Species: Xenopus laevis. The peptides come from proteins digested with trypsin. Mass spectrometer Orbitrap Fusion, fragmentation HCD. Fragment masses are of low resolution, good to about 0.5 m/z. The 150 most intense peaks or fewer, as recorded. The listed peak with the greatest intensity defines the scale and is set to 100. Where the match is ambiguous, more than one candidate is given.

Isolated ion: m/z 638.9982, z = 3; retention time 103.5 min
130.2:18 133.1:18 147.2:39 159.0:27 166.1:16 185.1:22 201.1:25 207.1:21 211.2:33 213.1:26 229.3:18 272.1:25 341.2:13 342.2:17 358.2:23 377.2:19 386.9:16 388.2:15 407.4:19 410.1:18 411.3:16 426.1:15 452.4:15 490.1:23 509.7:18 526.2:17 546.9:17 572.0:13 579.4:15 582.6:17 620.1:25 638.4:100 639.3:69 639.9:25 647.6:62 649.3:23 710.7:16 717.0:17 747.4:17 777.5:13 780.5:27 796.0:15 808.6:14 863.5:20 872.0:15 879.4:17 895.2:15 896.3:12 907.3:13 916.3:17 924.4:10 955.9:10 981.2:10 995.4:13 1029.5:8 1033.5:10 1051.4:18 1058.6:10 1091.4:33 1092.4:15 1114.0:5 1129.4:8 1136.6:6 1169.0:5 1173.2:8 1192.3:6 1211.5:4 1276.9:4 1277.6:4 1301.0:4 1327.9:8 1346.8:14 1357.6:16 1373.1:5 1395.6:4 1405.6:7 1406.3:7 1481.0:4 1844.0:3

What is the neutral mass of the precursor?
1913.973 Da, calculated as (m/z − 1.00728) × 3.

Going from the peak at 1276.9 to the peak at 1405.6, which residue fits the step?
A residue mass of 129.0, that of glutamate (E), matches the observed gap of 128.7.

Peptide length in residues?
16 residues in total.

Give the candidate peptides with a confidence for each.
WLPLEANPDVMNQFLK
Probability correct: 99%

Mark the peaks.
y1	147.2
y9	1091.4
immonium W	159.0
y6	780.5
a2	272.1
y5	649.3
y3	407.4
b9-H2O++	509.7
y1-NH3	130.2
y7	879.4
y9 13C	1092.4
b8-H2O++	452.4
y14++	808.6
y12	1405.6
y11	1276.9